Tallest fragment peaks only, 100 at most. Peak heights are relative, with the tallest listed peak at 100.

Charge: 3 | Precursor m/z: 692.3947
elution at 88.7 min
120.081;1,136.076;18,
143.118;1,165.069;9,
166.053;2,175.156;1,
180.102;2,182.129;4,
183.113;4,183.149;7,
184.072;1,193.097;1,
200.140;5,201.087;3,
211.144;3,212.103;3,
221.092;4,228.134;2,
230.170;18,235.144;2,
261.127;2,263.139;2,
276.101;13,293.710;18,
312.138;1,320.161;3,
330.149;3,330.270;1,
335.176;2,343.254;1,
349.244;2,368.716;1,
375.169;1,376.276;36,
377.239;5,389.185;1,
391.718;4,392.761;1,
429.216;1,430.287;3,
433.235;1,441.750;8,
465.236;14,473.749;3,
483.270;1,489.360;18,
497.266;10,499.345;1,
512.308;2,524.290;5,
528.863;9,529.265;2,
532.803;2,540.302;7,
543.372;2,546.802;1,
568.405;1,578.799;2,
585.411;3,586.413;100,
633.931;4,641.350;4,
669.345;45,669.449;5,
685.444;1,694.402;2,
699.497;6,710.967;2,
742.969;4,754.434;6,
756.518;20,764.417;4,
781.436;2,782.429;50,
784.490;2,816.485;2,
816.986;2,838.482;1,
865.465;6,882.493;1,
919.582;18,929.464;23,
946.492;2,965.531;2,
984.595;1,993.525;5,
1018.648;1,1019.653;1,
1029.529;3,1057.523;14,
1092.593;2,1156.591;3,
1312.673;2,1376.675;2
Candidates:
* (tmt)-FYEIM(ox)QVYGLPLK(tmt): 99%
PTMs: a TMT 6/10/11-plex tag on the N-terminus, oxidation on M5 and a TMT 6/10/11-plex tag on K13 | Mass error: +2.1 ppm | Bond coverage: 12 of 12 | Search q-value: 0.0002 | Source protein: Cyanate hydratase (cynS, Q59948) | Protein's organism: Synechococcus elongatus | Measured neutral mass: 2074.162 Da
Assigned peaks: y1 at 376.276, y2 at 489.360, y3 at 586.413, y3++ at 293.710, y4 at 699.497, y5 at 756.518, y6 at 919.582, y7 at 1018.648, b1 at 377.239, b2 at 540.302, b3 at 669.345, b4 at 782.429, b5 at 929.464, b6 at 1057.523, b7 at 1156.591, b9 at 1376.675, y3-H2O at 568.405, b4-H2O at 764.417, b5-CH4SO at 865.465, b6-CH4SO at 993.525, b7-CH4SO at 1092.593, b9-CH4SO at 1312.673, a1 at 349.244, a2 at 512.308, a3 at 641.350, a4 at 754.434, a6 at 1029.529, int LP-CO at 183.149, int YG-CO at 193.097, int QV-CO at 200.140, int LP at 211.144, int YG at 221.092, int QV at 228.134, int VY-CO at 235.144, int IM(ox) at 261.127, int VY at 263.139, int M(ox)Q at 276.101, int VYG at 320.161, int M(ox)QV at 375.169, int IM(ox)Q at 389.185, imm(F) at 120.081, imm(Y) at 136.076, tag ion at 230.170, y7 isotope at 1019.653

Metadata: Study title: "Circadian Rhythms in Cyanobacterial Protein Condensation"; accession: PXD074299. Organism(s): Synechococcus elongatus PCC 7942 = FACHB-805. Recorded for this sample: strain: PCC 7942; time: dusk; extract: insoluble pellet fraction. Digestion: trypsin. The instrument was Orbitrap Fusion Lumos, and the fragmentation method was HCD.